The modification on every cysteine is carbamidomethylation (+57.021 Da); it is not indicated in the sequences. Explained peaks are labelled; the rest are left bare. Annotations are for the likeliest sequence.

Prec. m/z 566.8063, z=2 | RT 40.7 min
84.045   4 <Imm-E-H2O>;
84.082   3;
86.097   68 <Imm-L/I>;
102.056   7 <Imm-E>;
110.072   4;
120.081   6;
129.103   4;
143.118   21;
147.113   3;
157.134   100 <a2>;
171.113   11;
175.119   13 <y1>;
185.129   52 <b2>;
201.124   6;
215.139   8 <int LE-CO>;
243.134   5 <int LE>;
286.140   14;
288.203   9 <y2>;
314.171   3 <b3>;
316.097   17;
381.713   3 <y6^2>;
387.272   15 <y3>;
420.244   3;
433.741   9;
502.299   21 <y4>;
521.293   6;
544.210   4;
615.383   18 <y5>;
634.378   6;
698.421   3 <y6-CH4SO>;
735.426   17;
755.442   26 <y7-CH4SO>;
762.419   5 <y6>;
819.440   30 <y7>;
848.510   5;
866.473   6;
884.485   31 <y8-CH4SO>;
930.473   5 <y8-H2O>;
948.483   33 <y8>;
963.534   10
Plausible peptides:
1. ALEGM[Oxidation]LDVLR | confident, 99%
Modified residues: oxidation on M5 | Formula: C48H85N13O16S | Theoretical neutral mass: 1131.5958 Da | Bond coverage: 8 of 9 | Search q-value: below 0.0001 | Protein match: Malate dehydrogenase (mdh, Q7MYW9) | Neutral mass: 1131.598 Da
Further peaks fit a co-eluting peptide: GLDITITTTAK (2+), giving y1 147.113, b2 171.113, b3 286.140, y4 420.244, y5 521.293, y6 634.378, y7 735.426, y8 848.510, y9 963.534

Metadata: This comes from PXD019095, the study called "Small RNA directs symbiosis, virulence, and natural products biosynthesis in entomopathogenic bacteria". The sample under study is from Photorhabdus laumondii. Protease used: trypsin. Analysis was carried out on Q Exactive.